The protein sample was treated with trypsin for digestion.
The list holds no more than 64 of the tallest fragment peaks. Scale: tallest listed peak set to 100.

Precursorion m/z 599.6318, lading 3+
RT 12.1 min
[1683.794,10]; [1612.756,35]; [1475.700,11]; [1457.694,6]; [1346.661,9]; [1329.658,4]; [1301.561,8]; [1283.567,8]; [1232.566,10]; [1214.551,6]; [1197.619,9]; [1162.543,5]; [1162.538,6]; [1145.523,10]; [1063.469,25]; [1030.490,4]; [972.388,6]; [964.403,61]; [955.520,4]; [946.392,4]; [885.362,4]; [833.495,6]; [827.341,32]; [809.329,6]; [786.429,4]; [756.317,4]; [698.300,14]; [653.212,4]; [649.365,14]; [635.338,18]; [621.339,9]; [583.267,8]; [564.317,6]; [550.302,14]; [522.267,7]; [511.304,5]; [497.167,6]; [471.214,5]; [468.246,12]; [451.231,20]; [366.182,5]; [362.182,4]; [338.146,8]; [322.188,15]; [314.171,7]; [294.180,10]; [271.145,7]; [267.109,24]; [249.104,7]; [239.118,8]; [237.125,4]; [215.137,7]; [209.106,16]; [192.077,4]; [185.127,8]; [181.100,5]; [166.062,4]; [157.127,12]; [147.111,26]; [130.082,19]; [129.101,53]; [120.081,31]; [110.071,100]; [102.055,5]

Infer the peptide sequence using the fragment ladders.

The neutral mass of the precursor (m/z 599.6318, 3+) is 1795.874 Da.

The y ions, taken from the C-terminus, build up from water plus a proton (19.018):
y1 147.111: +128.093 = K
y2 294.180: +147.069 = F
y4 468.246: +174.066 = a gap (could be A + C, or S + S, in either order)
y5 583.267: +115.021 = D
y6 698.300: +115.033 = D
y7 827.341: +129.041 = E
y8 964.403: +137.062 = H
y9 1063.469: +99.066 = V
y10 1162.538: +99.069 = V
y12 1346.661: +184.123 = a gap (could be A + L/I, in either order)
y13 1475.700: +129.039 = E
y14 1612.756: +137.056 = H
y15 1683.794: +71.038 = A
Last y -> MH+ (whole peptide): 113.09 = L/I

Beginning at a proton (1.007), read the b ions from the N-terminus:
b2 185.127: +184.120 = a gap (could be A + L/I, in either order)
b3 322.188: +137.061 = H
b4 451.231: +129.043 = E
b5 564.317: +113.086 = L/I
b ion 833.495: +269.178 = a gap (could be L/I + R, in either order)
b ion 1329.658: +496.163 = a gap that this step does not resolve

From b 564.317, y 1162.538 and the neutral mass: 71.03 = A

What the steps support is LAHELAVVHEDD[174.066]FK; they leave the rest open. I and L are not distinguished.

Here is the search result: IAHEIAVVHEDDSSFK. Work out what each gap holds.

SS weighs 174.064, for the gap of 174.066.
The whole peptide comes to 1795.874 Da, against 1795.874 measured.

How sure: firm
Interpreted peaks: {"imm. E": 102.055, "imm. H": 110.071, "imm. F": 120.081, "y1": 147.111, "b2": 185.127, "int. HE": 267.109, "y2": 294.180, "int. EIA": 314.171, "b3": 322.188, "int. AHE": 338.146, "b4": 451.231, "y4": 468.246, "int. HEDD": 497.167, "b10++": 550.302, "b5": 564.317, "y5": 583.267, "y6": 698.300, "y7-H2O": 809.329, "y7": 827.341, "b8": 833.495, "y8-H2O": 946.392, "y8": 964.403, "y9": 1063.469, "y10-NH3": 1145.523, "y10": 1162.538, "b12": 1329.658, "y12": 1346.661, "y13-H2O": 1457.694, "y13": 1475.700, "y14": 1612.756, "y15": 1683.794}